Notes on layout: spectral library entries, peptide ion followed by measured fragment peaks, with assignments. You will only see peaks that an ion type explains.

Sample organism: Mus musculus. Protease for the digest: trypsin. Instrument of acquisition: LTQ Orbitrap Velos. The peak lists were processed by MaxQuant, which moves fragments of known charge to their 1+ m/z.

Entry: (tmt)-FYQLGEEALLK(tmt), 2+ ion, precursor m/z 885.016
(136.08,61)[Y immonium] (230.17,999)[intact tag]
(349.24,188)[a(1)] (376.27,358)[y(1)]
(377.24,430)[b(1)] (489.36,195)[y(2)]
(512.30,105)[a(2)] (540.30,264)[b(2)]
(602.44,111)[y(3)] (640.36,96)[a(3)]
(668.36,484)[b(3)] (673.48,114)[y(4)]
(753.45,42)[a(4)] (781.44,105)[b(4)]
(802.52,76)[y(5)] (838.47,94)[b(5)]
(939.51,39)[a(6)] (967.51,119)[b(6)]
(988.58,212)[y(7)] (1096.54,232)[b(7)]
(1101.68,164)[y(8)] (1167.59,212)[b(8)]
(1229.74,45)[y(9)] (1280.67,95)[b(9)]
(1392.79,51)[y(10)] (1393.76,119)[b(10)]
Probability: 0.99

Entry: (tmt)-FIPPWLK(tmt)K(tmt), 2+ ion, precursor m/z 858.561
(230.17,233)[intact tag] (349.25,116)[a(1)]
(377.24,560)[b(1)] (462.33,136)[a(2)]
(490.32,436)[b(2)] (565.39,41)[y(5)^2]
(733.53,71)[y(2)] (846.62,24)[y(3)]
(1032.69,36)[y(4)] (1129.76,117)[y(5)]
(1226.81,999)[y(6)] (1339.89,30)[y(7)]
(1716.13,263)[precursor]
Probability: 0.99